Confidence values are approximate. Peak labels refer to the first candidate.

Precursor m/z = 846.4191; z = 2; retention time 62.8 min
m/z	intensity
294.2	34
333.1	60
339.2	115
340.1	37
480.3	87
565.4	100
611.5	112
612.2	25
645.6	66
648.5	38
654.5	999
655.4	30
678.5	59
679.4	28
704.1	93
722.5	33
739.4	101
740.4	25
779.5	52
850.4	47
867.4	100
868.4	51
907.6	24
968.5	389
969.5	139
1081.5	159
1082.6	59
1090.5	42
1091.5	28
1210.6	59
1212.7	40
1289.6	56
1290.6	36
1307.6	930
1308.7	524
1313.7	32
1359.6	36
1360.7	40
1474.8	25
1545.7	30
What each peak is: y3 333.1 | y4 480.3 | y5 or b6 611.5 | y11²⁺ 654.5 | y12²⁺ 704.1 | y6-NH3 722.5 | y6 739.4 | y6 isotope 740.4 | y7-NH3 850.4 | y7 867.4 | y7 isotope 868.4 | y8 968.5 | y8 isotope 969.5 | y9 or b10 1081.5 | y10 1210.6 | b11 1212.7 | y11-H2O 1289.6 | y11 1307.6 | y11 isotope 1308.7 | b12 1359.6 | b13 1474.8 | b14 1545.7
Potential peptides: {"[Formyl]-GLSVPELTQQMFDAK": "toss-up", "GLS[Formyl]VPELTQQMFDAK": "long shot"}
Precursor neutral mass: 1690.824 Da

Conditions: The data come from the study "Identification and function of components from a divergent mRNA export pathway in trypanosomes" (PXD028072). The sample originates from Trypanosoma cruzi Dm28c. Conditions of this sample: strain: Dm28c; treatment: pull-down bait TcSub2. The digest was prepared with trypsin. Tandem mass spectra were obtained on LTQ Orbitrap XL ETD. The fragment scans are low resolution (about ±0.5 m/z).